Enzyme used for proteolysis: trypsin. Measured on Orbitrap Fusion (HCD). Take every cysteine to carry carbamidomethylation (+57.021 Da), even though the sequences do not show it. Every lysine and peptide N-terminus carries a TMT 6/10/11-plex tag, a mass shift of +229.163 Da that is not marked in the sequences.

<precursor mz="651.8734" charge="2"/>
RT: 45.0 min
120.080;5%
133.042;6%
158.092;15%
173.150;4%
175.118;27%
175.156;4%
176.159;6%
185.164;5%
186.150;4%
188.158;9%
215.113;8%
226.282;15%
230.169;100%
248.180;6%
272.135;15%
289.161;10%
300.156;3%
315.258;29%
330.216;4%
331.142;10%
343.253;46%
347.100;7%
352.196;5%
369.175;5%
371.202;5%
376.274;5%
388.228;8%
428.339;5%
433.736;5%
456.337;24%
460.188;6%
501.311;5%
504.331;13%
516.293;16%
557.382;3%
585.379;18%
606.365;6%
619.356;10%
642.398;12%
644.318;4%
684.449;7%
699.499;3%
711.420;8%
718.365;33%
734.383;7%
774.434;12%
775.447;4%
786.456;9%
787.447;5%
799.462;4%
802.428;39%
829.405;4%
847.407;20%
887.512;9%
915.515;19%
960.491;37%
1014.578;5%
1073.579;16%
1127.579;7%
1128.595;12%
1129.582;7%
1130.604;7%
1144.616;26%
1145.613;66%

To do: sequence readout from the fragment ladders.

The precursor appears at m/z 651.8734 with charge 2+; its neutral mass is 1301.732 Da.

For the y series, read from the C-terminus and start from water plus a proton (19.018):
y1 175.118: +156.100 = R
y 289.161: +114.043 = perhaps N, or G + G
y 388.228: +99.067 = V
y 501.311: +113.083 = L/I
y 718.365: +217.054 = perhaps C(+57.02) + G (order unknown)
y 847.407: +129.042 = E
y 960.491: +113.084 = L/I
Whole peptide (MH+) minus the last y ion: 342.25 = L/I with the terminal +229.16

b-ion ladder, read starting at the N-terminus, from a single proton (1.007):
b1 343.253: +342.246 = L/I with the terminal +229.16
b2 456.337: +113.084 = L/I
b3 585.379: +129.042 = E
b4 642.398: +57.019 = G
b5 802.428: +160.030 = C(+57.02)
b6 915.515: +113.087 = L/I
b7 1014.578: +99.063 = V
Gap between the last b ion and the whole peptide (MH+, less water): 270.15 = perhaps N + R (order unknown)

These steps get as far as LLEGCLV(114.043 Da)R, leaving the gaps open. I and L are not distinguished.

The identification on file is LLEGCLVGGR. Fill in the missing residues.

114.043 Da is GG, whose residues add up to 114.043.
Total: 1301.733 Da calculated, 1301.732 Da from the precursor.

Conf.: firm, 99%
Fragment annotation:
175.118 → y1
289.161 → y3
388.228 → y4
501.311 → y5
718.365 → y7
847.407 → y8
960.491 → y9
343.253 → b1
456.337 → b2
585.379 → b3
642.398 → b4
802.428 → b5
915.515 → b6
1014.578 → b7
158.092 → y1-NH3
215.113 → y2-NH3
272.135 → y3-NH3
371.202 → y4-NH3
644.318 → y6-NH3
315.258 → a1
428.339 → a2
557.382 → a3
774.434 → a5
300.156 → internal LEG
331.142 → internal GCL
347.100 → internal EGC
460.188 → internal LEGC
133.042 → immonium C(cam)
230.169 → intact tag